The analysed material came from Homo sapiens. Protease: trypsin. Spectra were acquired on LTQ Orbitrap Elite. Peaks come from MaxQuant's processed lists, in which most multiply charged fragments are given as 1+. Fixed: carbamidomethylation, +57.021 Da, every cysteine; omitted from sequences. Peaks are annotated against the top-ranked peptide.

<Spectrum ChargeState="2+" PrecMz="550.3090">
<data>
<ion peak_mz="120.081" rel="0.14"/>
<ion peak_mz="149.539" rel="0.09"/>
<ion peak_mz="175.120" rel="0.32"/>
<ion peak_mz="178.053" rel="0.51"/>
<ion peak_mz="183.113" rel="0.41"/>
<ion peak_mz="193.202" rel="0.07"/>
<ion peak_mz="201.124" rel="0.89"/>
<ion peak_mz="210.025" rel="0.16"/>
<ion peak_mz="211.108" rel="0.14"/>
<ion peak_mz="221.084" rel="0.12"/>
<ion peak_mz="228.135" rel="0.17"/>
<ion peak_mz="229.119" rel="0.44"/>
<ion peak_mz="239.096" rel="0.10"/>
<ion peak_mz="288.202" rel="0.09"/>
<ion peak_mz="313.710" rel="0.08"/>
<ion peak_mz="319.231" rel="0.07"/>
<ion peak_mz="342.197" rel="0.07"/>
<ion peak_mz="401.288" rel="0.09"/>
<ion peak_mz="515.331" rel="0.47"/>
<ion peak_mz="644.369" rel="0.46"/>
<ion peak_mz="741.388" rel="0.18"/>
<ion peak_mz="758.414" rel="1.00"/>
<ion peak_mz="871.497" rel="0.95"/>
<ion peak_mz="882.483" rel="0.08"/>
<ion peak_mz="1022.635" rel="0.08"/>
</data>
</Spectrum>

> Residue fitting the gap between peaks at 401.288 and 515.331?
The gap is 114.043, which matches asparagine (N), residue mass 114.043.

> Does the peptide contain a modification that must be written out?
Nope.

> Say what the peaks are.
y1 +R	175.120
y2 +L	288.202
y3 +L	401.288
y4 +N	515.331
y5 +E	644.369
y6 +N	758.414
y7 +L	871.497
b2 +EV	229.119
b3 +L	342.197
y6-NH3	741.388
b2-H2O	211.108
a2	201.124
LN internal	228.135

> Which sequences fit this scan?
#1 EVLNENLLR (prob. 99%)

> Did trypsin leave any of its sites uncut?
No site was missed.

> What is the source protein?
Alpha-S1-casein (CSN1S1, P02662, Bos taurus), residues 29 to 37.

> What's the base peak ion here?
You are looking at y6 at m/z 758.414, which corresponds to the last 6 residues (NENLLR), charge 1+.

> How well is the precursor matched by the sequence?
By calculation the m/z is 550.3089, which means an error of +0.1 ppm.